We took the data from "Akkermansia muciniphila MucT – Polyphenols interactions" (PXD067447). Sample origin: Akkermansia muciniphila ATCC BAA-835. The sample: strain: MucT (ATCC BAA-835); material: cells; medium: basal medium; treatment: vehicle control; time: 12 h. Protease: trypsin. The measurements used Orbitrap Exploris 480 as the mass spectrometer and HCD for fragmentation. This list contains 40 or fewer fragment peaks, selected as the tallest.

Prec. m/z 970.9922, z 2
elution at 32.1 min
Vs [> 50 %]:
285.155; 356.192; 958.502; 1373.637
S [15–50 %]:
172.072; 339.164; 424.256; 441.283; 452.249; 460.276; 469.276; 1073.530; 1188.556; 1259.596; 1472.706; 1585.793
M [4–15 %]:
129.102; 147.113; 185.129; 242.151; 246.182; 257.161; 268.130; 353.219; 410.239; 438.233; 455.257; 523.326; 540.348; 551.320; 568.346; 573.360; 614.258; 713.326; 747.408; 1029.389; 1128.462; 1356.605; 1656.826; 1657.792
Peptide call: NGLALVNADDPNC(pam)LDVVK
Match probability: 0.90
Modified residues: propionamide on C13
Chemical formula: C82H137N23O29S
Theoretical neutral mass: 1939.9673 Da
Bonds covered: 14 of 17
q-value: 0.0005
From protein: UDP-N-acetylmuramate (Amuc_0681, B2UPY3)
Protein's organism: Akkermansia muciniphila
Measured neutral mass: 1939.970 Da
Order taken from the database: N1-G2, P11-N12, D15-V16
Ions assigned:
y8 958.502
y12 1373.637
b3 285.155
b4 356.192
y13 1472.706
y10 1188.556
y11 1259.596
b5 469.276
b5-NH3 452.249
y9 1073.530
b4-NH3 339.164
b2 172.072
y14 1585.793
a5 441.283
y4 460.276
b6-NH3 551.320
b6 568.346
y1-H2O 129.102
y15 1656.826
internal PNC(pam)LD 614.258
y12-NH3 1356.605
a3 257.161
y1 147.113
y6 747.408
y5 573.360
y2 246.182
a6 540.348
b3-NH3 268.130
internal LA 185.129
internal GLA 242.151
internal PNC(pam)LDV 713.326